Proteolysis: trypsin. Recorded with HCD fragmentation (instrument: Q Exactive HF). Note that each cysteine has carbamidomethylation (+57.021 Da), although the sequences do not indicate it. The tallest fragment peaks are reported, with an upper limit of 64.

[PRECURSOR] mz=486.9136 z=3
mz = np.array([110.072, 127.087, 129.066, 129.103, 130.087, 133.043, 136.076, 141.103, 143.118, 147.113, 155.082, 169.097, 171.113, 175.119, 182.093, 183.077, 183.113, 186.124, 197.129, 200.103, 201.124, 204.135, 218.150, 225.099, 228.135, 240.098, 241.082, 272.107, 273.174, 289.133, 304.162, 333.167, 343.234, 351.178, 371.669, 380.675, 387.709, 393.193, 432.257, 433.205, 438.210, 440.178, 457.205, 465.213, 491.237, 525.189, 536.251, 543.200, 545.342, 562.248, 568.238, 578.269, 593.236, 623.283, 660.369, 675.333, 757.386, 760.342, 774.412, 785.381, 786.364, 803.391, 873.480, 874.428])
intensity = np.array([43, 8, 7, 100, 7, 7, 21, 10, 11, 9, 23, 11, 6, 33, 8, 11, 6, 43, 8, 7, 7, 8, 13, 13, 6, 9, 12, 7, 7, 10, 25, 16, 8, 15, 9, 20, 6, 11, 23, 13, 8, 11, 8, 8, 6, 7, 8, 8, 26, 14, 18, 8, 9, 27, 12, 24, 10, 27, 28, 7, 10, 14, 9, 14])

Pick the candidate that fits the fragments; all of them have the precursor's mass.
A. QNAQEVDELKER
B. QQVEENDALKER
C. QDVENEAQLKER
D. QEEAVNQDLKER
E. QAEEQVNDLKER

(E)
Totals of matched b and y ions: 5 for A, 5 for B, 6 for C, 6 for D and 10 for E.

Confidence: high, 99%
Peaks accounted for:
m/z 175.119: y1
m/z 182.093: b2-H2O
m/z 183.077: b2-NH3
m/z 200.103: b2
m/z 273.174: y4++
m/z 304.162: y2
m/z 387.709: y6++
m/z 432.257: y3
m/z 440.178: b4-H2O
m/z 457.205: int. QVND
m/z 545.342: y4
m/z 568.238: b5-H2O
m/z 660.369: y5
m/z 757.386: y6-NH3
m/z 774.412: y6
m/z 873.480: y7